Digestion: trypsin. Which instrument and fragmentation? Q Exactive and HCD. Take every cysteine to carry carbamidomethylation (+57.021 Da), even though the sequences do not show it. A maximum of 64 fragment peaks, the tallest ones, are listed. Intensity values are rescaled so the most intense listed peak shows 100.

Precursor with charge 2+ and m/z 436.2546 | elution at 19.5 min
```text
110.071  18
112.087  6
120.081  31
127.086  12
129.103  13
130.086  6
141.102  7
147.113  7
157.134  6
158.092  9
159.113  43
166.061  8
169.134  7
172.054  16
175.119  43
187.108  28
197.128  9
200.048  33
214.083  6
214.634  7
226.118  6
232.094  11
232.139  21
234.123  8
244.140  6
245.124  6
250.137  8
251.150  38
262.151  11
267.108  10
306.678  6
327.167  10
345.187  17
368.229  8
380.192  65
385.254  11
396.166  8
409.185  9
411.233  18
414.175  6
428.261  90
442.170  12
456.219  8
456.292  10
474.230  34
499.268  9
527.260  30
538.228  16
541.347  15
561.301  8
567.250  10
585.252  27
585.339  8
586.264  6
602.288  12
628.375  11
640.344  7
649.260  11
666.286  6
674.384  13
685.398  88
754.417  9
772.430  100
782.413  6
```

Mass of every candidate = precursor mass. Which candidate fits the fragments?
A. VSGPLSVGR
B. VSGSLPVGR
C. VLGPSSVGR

Answer: B

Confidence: 99%
Assignments: 772.430 (y_8) | 428.261 (y_4) | 685.398 (y_7) | 175.119 (y_1) | 159.113 (a_2) | 187.108 (b_2) | 232.139 (y_2) | 411.233 (y_4-NH3) | 541.347 (y_5) | 232.094 (int SGS) | 628.375 (y_6) | 754.417 (y_8-H2O) | 197.128 (int PV) | 158.092 (y_1-NH3) | 214.634 (y_4++) | 169.134 (int PV-CO) | 214.083 (int SGS-H2O) | 226.118 (b_3-H2O) | 112.087 (R-NH3 immonium)